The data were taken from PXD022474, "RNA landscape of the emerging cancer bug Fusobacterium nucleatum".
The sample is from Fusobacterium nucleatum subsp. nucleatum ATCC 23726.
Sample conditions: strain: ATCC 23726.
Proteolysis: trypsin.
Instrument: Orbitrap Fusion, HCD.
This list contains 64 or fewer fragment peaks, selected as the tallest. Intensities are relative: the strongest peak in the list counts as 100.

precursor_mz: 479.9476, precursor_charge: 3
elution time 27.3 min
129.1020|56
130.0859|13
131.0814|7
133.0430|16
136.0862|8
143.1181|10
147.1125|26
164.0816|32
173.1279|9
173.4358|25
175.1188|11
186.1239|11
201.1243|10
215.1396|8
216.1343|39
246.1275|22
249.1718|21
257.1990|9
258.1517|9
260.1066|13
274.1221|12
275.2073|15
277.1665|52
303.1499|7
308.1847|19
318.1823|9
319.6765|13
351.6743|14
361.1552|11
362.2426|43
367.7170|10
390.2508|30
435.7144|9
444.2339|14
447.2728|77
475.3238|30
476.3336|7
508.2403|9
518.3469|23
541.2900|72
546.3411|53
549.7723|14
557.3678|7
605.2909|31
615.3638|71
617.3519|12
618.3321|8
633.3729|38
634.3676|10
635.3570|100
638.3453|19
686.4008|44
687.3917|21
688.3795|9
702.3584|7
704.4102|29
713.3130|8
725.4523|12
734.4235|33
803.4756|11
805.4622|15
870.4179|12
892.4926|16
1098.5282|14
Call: [Delta:H(2)C(2)]-HLLGVSAVC[Carbamidomethyl]ISKK
ID confidence: 80%
Other possibilities: none in contention
Precursor neutral mass: 1436.821 Da
Peak labels:
- y5, 635.3570
- b4, 447.2728
- b6-H2O, 615.3638
- y1-H2O, 129.1020
- b5, 546.3411
- b2, 277.1665
- b7-H2O, 686.4008
- y3, 362.2426
- internal-SK, 216.1343
- b6, 633.3729
- y6, 734.4235
- b1, 164.0816
- y4, 475.3238
- b3, 390.2508
- b7, 704.4102
- y1, 147.1125
- a5, 518.3469
- internal-C[Carbamidomethyl]I-CO, 246.1275
- a2, 249.1718
- b6-H2O 2+, 308.1847
- Imm-C(cam), 133.0430
- y8, 892.4926
- y7, 805.4622
- y2, 275.2073
- internal-VC[Carbamidomethyl], 260.1066
- y1-NH3, 130.0859
- y5-H2O, 617.3519
- internal-C[Carbamidomethyl]I, 274.1221
- internal-C[Carbamidomethyl]IS, 361.1552
- b8, 803.4756
- y6 2+, 367.7170
- internal-IS, 201.1243
- y5 2+, 318.1823
- y2-H2O, 257.1990
- internal-IS-CO, 173.1279
- y5-NH3, 618.3321
- a1, 136.0862